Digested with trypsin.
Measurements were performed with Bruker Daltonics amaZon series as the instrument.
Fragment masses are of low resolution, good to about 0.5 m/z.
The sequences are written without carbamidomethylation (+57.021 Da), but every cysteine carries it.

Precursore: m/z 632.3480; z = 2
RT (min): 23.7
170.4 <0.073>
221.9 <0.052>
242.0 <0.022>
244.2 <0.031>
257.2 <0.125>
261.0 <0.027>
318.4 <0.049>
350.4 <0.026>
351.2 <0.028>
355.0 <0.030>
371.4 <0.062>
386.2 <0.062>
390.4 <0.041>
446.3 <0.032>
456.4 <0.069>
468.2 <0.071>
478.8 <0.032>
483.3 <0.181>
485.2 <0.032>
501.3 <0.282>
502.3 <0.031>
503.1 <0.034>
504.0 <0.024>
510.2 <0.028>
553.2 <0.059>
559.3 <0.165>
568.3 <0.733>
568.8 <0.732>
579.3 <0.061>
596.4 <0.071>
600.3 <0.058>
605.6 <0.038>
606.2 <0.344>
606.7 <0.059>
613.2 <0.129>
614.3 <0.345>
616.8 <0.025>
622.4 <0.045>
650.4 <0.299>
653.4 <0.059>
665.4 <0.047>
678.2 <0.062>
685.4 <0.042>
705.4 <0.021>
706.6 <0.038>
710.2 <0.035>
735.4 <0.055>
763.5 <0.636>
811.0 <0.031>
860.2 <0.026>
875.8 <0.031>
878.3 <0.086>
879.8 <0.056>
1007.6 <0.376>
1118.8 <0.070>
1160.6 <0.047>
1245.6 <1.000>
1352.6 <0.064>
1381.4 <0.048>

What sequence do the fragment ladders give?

Taking the precursor at m/z 632.3480 with its charge of 2+, we get a neutral mass of 1262.681 Da.

y ions read from the C-terminal end; the starting point is water plus a proton (19.018):
y ion 553.2: +534.2 = an unassigned stretch
y ion 650.4: +97.2 = P
y ion 763.5: +113.1 = L/I
y ion 878.3: +114.8 = D
y ion 1007.6: +129.3 = E
What is left from the last y ion to MH+: 256.1 = a mass that would fit K/Q + K/Q

b series | from N-terminus | start H+ (1.007):
b2 257.2: +256.2 = a mass that would fit K/Q + K/Q
b3 386.2: +129.0 = E
b4 501.3: +115.1 = D
b5 614.3: +113.0 = L/I

Result: [gap 256.2]EDLP[gap 534.2], incomplete where a mass is shown. L = Leu or Ile.

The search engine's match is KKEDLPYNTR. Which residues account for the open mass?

- KK: calculated 256.190, observed 256.2
- YNTR: calculated 534.255, observed 534.2
The peptide's calculated mass is 1262.662 Da.

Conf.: 0.99
Fragment matches: {"257.2": "b2+", "386.2": "b3+", "483.3": "b4-H2O+", "501.3": "b4+", "502.3": "b4+ 13C", "553.2": "y4+", "559.3": "y9-H2O++", "568.3": "y9++", "596.4": "b5-H2O+", "614.3": "b5+", "650.4": "y5+", "763.5": "y6+", "878.3": "y7+", "1007.6": "y8+"}